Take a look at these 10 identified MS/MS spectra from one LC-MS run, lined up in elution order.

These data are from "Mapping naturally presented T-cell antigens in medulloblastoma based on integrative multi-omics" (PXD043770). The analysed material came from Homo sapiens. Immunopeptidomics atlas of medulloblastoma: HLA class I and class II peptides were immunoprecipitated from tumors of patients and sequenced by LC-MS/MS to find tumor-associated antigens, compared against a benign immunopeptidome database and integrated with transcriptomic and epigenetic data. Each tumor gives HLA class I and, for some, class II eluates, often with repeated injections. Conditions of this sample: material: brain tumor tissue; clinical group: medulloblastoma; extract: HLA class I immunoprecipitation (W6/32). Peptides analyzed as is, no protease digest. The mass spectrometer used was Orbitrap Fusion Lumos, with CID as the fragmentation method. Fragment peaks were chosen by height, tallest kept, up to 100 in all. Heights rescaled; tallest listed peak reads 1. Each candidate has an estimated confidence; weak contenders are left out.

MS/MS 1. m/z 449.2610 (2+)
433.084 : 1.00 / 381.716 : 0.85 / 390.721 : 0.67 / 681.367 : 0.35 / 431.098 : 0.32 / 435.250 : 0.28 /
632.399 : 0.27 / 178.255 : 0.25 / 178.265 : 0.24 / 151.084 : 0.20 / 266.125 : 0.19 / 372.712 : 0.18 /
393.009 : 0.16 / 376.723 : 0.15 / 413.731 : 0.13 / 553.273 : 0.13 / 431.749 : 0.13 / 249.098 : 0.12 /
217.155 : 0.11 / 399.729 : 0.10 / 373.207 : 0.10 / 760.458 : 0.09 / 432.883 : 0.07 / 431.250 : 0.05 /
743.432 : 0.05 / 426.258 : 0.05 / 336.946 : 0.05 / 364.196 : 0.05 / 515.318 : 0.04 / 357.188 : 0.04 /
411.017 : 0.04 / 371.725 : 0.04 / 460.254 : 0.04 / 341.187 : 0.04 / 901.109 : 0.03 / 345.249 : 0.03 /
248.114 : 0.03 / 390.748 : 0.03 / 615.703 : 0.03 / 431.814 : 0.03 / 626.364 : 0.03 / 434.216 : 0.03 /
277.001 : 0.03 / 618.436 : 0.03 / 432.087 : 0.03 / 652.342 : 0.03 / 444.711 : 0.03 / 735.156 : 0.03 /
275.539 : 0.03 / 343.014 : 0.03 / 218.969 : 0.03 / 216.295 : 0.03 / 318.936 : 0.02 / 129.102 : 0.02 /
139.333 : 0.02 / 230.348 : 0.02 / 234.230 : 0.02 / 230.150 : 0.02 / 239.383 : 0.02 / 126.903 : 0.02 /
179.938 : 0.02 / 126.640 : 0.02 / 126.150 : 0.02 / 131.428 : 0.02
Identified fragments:
217.16  y2
230.15  internal-TK
248.11  b2-18
249.10  b2-17
266.13  b2
341.19  b6^2
345.25  y3
371.73  y7-18^2
381.72  b7-18^2
390.72  b7^2
434.22  b4-18
553.27  b5
632.40  y6
681.37  b6
743.43  y7-17
760.46  y7
Proposed sequence: HQSVTKVV (99%)

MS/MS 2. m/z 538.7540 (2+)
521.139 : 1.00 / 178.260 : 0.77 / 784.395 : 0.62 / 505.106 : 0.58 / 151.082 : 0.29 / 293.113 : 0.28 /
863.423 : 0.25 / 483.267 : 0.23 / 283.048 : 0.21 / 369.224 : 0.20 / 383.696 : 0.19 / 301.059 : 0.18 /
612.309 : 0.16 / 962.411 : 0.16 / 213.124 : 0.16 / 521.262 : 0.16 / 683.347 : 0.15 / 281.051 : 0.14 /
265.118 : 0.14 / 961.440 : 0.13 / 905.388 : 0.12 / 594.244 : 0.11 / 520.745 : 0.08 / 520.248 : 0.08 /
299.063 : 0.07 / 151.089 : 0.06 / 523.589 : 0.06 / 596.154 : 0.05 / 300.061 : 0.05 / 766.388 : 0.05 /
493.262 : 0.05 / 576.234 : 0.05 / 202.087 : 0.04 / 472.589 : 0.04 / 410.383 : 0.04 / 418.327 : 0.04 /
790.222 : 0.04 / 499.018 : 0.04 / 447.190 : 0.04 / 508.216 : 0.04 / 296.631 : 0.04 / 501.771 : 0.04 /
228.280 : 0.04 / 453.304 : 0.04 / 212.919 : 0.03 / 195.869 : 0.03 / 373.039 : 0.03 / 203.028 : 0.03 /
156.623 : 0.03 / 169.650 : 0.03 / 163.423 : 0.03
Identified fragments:
265.12  a2
293.11  b2
369.22  y3
383.70  y7-18^2
447.19  b4-18
483.27  y4
576.23  b5-18
594.24  b5
612.31  y5
683.35  y6
766.39  y7-18
784.40  y7
961.44  b8
Proposed sequence: YETAENPRP (99%)

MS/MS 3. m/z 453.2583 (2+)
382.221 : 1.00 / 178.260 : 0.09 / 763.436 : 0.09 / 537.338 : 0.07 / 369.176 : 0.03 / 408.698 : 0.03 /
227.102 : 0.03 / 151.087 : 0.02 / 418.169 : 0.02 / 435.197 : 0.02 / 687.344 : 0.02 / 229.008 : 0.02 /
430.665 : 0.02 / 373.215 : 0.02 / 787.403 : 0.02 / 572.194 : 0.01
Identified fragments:
227.10  internal-PE
369.18  b4
373.22  y7-18^2
382.22  y7^2
537.34  y5
763.44  y7
Proposed sequence: AAPEPPPKV (85%)

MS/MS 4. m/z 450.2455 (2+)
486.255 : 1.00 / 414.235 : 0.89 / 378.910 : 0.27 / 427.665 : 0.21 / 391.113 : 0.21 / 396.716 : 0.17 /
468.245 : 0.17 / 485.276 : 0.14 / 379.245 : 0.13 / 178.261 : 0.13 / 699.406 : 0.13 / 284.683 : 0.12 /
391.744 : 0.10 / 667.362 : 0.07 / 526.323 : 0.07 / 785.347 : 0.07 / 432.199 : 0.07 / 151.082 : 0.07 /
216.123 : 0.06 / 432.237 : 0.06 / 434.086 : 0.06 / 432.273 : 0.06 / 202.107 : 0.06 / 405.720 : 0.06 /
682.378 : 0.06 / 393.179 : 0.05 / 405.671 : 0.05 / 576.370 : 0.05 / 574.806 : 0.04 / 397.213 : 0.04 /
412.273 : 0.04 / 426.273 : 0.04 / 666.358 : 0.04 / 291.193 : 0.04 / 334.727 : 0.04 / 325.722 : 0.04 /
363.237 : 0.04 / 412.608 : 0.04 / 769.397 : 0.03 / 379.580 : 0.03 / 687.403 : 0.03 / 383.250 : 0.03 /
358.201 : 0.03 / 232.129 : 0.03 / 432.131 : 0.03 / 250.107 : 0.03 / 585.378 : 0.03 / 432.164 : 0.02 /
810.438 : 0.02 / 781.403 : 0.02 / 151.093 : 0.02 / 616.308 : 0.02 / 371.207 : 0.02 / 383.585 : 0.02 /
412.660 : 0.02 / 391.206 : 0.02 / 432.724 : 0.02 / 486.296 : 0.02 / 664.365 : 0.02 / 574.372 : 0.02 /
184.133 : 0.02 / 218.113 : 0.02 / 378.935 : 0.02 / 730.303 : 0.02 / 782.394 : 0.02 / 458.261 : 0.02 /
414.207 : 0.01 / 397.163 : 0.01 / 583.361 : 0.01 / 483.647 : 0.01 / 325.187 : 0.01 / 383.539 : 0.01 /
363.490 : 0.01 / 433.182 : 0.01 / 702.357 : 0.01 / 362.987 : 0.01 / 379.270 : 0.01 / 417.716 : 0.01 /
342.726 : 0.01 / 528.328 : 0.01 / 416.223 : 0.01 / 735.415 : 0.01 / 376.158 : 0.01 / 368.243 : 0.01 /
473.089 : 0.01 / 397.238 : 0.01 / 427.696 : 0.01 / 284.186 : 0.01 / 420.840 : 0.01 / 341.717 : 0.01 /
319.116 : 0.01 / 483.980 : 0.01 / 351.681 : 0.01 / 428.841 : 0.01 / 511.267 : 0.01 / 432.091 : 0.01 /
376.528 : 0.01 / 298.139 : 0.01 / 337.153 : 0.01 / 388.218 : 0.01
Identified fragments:
218.11  y2
325.19  internal-PVQ
397.21  b4-18
414.24  y4
458.26  a5
468.25  b5-18
485.28  y5
486.26  b5
664.37  b7-18
682.38  b7
699.41  y7
810.44  b8
Proposed sequence: AETLAPVQA (99%)

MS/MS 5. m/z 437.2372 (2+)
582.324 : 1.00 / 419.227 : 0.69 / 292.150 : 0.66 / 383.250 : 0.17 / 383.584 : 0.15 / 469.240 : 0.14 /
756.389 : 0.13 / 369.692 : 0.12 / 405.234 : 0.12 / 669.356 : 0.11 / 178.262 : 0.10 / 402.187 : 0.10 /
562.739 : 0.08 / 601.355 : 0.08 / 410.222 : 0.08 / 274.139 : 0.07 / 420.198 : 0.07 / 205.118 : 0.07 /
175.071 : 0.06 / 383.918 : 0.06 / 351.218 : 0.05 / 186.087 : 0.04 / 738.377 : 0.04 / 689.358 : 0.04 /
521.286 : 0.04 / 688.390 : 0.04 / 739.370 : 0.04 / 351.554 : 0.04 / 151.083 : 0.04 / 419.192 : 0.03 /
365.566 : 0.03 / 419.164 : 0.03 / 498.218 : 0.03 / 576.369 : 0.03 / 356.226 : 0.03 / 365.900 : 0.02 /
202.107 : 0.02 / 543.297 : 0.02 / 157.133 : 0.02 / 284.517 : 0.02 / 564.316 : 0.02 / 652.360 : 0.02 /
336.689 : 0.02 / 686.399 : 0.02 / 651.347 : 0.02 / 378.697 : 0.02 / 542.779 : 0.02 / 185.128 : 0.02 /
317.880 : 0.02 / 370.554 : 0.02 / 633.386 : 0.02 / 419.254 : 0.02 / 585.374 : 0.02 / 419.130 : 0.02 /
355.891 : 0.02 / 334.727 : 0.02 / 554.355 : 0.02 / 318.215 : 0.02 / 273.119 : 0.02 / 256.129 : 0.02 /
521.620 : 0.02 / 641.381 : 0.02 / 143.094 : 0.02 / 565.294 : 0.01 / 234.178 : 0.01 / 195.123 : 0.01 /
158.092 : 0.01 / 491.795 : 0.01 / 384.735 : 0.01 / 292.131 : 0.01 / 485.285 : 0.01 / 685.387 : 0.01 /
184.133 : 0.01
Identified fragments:
158.09  a2
175.07  internal-SS
186.09  b2
205.12  y2
256.13  internal-ASP
273.12  b3
274.14  y3-18
292.15  y3
405.23  y4
469.24  b5
564.32  b6-18
565.29  b6-17
582.32  b6
601.36  y6
651.35  b7-18
669.36  b7
688.39  y7
738.38  b8-18
756.39  b8
Proposed sequence: NASPVISSV (99%)

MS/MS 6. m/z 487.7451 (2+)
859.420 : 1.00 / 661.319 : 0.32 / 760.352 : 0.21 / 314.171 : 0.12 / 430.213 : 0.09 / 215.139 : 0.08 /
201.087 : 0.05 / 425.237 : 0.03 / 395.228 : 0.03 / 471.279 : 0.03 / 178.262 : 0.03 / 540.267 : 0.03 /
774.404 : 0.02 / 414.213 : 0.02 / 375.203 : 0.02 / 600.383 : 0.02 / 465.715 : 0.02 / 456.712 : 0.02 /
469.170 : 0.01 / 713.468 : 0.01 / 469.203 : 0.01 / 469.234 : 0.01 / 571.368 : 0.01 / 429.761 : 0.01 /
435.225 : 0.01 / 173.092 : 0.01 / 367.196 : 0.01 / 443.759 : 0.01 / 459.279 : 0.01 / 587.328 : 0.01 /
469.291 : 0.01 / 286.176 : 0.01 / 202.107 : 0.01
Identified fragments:
173.09  a2
201.09  b2
215.14  y2
286.18  a3
314.17  b3
435.23  y4
540.27  b5
661.32  y6
760.35  b7
774.40  y7
859.42  b8
Proposed sequence: AEIPEGYVP (99%)

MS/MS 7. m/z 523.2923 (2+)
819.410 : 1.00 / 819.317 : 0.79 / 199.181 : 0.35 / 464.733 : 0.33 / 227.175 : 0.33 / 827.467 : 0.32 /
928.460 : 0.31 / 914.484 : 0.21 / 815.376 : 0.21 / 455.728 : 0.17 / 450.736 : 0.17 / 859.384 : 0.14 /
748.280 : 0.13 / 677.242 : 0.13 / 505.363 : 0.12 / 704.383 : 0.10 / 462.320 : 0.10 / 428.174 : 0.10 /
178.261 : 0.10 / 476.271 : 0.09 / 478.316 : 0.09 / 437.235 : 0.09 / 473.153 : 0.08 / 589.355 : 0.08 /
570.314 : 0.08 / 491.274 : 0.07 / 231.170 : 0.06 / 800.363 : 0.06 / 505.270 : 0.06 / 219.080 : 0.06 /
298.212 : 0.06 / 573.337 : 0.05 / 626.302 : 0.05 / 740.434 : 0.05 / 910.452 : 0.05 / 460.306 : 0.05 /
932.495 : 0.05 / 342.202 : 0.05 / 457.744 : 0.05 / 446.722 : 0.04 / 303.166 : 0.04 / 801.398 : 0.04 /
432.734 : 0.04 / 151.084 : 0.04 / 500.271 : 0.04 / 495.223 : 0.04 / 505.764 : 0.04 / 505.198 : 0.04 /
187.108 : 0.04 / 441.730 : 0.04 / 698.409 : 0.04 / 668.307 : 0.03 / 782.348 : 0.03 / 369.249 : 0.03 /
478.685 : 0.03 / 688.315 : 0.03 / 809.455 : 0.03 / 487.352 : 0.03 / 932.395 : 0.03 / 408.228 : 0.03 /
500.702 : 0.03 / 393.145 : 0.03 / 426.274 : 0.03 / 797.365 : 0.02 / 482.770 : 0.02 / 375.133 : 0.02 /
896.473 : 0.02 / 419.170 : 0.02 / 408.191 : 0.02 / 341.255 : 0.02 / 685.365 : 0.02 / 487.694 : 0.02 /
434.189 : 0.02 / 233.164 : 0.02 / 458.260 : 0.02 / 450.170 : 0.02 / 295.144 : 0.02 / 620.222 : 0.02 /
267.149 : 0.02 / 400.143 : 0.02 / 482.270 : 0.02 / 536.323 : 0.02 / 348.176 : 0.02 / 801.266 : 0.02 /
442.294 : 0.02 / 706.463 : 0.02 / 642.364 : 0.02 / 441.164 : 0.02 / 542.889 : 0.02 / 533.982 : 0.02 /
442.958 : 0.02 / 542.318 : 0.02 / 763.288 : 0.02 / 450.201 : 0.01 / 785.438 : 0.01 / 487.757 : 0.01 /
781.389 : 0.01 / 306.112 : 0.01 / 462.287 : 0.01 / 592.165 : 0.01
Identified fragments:
199.18  a2
227.18  b2
342.20  b3
348.18  y3
457.74  b8^2
458.26  y4-18
476.27  y4
542.32  a5
570.31  b5
589.36  y5
698.41  b6
704.38  y6
785.44  b7
801.40  y7-18
819.41  y7
896.47  b8-18
914.48  b8
932.50  y8
Proposed sequence: LLDDLKSEL (95%); alternatively LIDDLKSEL (5%)
The I/L forms fit the peaks equally well.
Probable second peptide in the scan: AM[Oxidation]SSKFFLV (2+), giving b2 219.08, y2 231.17, b3 306.11, b4 393.15, b6 668.31, y6 740.43, b7 815.38, y7 827.47, b8 928.46

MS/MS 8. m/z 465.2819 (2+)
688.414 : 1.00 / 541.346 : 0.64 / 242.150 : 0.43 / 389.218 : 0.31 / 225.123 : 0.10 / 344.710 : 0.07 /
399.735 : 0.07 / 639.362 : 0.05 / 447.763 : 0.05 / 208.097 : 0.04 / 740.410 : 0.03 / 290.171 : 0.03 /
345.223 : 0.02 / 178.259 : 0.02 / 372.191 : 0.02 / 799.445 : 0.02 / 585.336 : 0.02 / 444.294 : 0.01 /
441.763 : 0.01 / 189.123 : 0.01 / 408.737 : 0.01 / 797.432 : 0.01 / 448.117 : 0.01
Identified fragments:
225.12  b2-17
242.15  b2
344.71  y6^2
345.22  y3
372.19  b3-17
389.22  b3
399.74  b7^2
408.74  y7^2
444.29  y4
541.35  y5
585.34  b5
688.41  y6
799.45  y7-17
Proposed sequence: LQFPVGRI (99%)
Probable second peptide in the scan: GVFHVVTGL (2+), giving y2 189.12, y3 290.17, b6 639.36, b7 740.41, b8 797.43

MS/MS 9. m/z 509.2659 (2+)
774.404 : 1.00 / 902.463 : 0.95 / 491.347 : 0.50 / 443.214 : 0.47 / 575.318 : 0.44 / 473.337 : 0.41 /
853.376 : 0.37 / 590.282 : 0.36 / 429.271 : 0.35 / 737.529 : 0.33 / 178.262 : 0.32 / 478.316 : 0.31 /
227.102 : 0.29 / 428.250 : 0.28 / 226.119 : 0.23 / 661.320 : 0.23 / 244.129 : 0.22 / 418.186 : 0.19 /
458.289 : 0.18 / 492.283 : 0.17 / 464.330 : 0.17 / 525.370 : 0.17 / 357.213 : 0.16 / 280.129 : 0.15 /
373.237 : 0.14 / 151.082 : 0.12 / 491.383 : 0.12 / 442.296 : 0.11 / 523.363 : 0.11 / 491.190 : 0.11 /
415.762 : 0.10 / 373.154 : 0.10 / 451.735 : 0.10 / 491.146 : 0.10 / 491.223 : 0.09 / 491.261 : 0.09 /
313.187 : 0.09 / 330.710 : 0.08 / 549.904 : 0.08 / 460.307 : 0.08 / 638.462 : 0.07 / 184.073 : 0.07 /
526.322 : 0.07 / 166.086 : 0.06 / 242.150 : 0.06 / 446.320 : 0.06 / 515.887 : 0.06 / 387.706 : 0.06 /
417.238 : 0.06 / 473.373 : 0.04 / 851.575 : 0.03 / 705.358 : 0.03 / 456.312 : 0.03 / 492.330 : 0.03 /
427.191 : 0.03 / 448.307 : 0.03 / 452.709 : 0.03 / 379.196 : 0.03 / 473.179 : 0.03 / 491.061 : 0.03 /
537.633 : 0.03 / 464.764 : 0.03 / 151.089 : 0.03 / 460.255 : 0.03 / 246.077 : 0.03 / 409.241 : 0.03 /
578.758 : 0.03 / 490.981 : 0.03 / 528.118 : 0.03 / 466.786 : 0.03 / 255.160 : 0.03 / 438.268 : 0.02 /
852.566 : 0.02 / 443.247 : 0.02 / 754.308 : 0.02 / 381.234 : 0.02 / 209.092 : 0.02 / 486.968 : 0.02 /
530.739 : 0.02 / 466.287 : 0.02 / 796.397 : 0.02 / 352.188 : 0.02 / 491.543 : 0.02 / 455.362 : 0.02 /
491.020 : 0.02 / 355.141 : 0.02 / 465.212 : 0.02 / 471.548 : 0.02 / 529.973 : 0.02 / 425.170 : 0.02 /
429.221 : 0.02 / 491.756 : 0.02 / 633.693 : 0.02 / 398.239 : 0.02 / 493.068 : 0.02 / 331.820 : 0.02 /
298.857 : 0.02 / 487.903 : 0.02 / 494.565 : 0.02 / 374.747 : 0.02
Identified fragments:
226.12  y2-18
227.10  y2-17
244.13  y2
313.19  internal-AIQ
357.21  y3
428.25  y4
443.21  b4
460.26  internal-FAIQ
575.32  y5
590.28  b5
661.32  b6
774.40  b7
902.46  b8
Proposed sequence: AELEFAIQP (99%)

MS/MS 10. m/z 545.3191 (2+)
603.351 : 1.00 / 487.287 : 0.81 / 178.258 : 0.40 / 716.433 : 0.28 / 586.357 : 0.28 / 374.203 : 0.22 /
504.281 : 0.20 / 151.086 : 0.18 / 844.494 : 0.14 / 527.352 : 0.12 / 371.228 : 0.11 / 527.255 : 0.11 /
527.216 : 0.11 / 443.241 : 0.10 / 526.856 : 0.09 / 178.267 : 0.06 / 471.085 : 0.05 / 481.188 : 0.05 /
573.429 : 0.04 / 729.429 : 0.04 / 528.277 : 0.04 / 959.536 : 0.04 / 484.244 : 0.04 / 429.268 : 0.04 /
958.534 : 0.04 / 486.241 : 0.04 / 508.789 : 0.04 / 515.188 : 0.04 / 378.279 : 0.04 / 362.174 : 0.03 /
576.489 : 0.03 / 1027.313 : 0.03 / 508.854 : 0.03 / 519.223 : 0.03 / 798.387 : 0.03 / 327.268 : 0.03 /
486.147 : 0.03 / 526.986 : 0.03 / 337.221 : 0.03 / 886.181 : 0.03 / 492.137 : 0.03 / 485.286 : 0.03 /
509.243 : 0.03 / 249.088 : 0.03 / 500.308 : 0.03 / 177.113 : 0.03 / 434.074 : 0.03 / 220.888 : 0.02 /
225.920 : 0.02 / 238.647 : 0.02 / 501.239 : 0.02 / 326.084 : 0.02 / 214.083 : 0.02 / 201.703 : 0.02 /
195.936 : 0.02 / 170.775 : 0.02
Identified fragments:
374.20  y3
487.29  y4
504.28  b4
586.36  y5
603.35  b5
716.43  b6
844.49  b7
958.53  b8
959.54  b8+i
Proposed sequence: VQYIVLQNI (99%)